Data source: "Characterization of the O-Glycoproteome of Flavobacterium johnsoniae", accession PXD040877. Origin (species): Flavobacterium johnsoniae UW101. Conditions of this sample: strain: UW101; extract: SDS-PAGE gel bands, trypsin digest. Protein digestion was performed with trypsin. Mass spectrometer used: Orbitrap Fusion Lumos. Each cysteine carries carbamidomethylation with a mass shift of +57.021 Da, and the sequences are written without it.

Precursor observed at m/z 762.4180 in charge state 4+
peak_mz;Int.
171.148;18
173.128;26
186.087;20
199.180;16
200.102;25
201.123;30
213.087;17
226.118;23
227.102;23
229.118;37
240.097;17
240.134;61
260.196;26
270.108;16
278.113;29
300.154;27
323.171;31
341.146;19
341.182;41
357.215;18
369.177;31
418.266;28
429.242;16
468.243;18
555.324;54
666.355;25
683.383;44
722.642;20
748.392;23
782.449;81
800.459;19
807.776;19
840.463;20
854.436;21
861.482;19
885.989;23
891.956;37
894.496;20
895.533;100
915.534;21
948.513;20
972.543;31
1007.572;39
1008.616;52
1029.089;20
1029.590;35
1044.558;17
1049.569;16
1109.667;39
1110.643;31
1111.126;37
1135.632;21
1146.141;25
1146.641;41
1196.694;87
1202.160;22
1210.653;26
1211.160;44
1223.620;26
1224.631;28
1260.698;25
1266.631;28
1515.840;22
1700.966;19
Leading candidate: AAQGTVVEAYLDKGKGYVSTILVQHGTLK
Certainty: 99%
Not ruled out: none in contention
Mods: none; Chemical formula: C137H224N36O42; Theoretical neutral mass: 3045.6499 Da; Precursor mass error: -2.3 ppm; Stretches of unproven order: A1-V6, A9-Y10, D12-K13, G14-K15, G16-V18, G26-T27, L28-K29
Explained peaks:
mz,ion
186.087,internal QG
200.102,internal AQ
201.123,y4-NH3 2+
229.118,internal VE
260.196,y2
300.154,internal VEA
357.215,internal LDK
418.266,y4
429.242,internal DKGK
555.324,y5
666.355,y6-NH3
683.383,y6
782.449,y7
840.463,y23 3+
895.533,y8
972.543,y18 2+
1008.616,y9
1029.089,y19 2+
1029.590,y19 2+ isotope
1109.667,y10
1146.141,y21 2+
1146.641,y21 2+ isotope
1196.694,y11
1202.160,y22-NH3 2+
1210.653,y22 2+
1211.160,y22 2+ isotope
1515.840,y14
1700.966,y16